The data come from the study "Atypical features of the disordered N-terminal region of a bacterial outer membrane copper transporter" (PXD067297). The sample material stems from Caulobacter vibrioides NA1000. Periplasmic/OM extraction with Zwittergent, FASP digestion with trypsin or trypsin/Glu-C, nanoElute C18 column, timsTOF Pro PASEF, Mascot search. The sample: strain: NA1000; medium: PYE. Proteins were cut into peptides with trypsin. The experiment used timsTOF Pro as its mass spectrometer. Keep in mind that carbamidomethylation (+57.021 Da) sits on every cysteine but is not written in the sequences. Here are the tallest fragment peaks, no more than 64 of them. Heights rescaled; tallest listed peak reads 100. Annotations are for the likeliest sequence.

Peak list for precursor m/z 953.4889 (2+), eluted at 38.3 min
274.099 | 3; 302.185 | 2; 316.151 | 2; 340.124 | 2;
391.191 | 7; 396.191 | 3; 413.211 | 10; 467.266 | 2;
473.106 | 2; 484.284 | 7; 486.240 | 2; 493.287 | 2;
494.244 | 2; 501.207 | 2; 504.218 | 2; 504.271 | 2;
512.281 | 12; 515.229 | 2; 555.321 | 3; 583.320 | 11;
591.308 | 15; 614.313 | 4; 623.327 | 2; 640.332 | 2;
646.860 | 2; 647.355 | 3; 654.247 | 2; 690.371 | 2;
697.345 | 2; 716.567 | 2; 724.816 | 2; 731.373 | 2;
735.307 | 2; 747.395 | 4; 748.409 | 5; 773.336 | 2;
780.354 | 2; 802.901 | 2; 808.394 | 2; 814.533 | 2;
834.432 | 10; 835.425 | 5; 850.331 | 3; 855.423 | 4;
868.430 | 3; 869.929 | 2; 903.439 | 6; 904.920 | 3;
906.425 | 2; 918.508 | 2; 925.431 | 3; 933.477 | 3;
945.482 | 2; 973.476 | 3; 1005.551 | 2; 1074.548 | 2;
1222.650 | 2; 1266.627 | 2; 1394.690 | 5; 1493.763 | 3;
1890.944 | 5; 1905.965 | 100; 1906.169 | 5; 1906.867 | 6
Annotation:
391.191 y3 +DTR
504.271 y4 +I
591.308 y5 +S
690.371 y6 +V
747.395 y7 +G
834.432 y8 +S
1266.627 y12
1394.690 y14 +AG
1493.763 y15 +V
868.430 y18²⁺ +GGQ
413.211 b5
512.281 b6 +V
583.320 b7 +A
640.332 b8 +G
973.476 b11 +DFA
802.901 y16-NH3²⁺
396.191 b5-NH3
484.284 a6
555.321 a7
1905.965 parent
316.151 SID internal
Best match: AVGGQVAGDFAVSGVSIDTR
Match confidence: 0.99
Close rivals: none
PTMs: none; Elemental formula: C81H132N24O29; Theoretical neutral mass: 1904.9592 Da; Error: +2.1 ppm; Share of listed intensity explained: 64%; Backbone bonds with an ion: 12 of 19; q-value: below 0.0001; Source protein: UDP-N-acetylmuramoyl-tripeptide--D-alanyl-D-alanine ligase (murF, A0A0H3C9K8); Observed mass: 1904.963 Da